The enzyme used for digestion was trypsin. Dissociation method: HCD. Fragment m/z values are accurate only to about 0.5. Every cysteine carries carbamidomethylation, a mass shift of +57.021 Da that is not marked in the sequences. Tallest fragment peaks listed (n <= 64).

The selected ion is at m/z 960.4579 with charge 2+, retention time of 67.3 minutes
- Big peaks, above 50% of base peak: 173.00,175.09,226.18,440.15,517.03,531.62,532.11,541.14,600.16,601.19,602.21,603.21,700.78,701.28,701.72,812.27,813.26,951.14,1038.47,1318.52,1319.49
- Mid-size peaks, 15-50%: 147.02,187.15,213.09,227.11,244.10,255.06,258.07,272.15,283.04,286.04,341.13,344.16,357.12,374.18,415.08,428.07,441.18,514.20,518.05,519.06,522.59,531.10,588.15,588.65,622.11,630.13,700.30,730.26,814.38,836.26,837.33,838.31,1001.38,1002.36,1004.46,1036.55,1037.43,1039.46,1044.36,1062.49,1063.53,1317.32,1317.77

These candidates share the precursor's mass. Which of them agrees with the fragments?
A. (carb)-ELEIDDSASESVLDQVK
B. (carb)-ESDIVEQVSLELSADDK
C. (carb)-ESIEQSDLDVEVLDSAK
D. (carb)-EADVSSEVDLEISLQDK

A fits best.

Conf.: highly likely
Labelled peaks: 1318.52 [b12], 173.00 [b1], 951.14 [parent-H2O++], 701.28 [y6], 147.02 [y1], 286.04 [b2], 415.08 [b3], 258.07 [a2], 730.26 [a6], 1004.46 [y9], 374.18 [y3]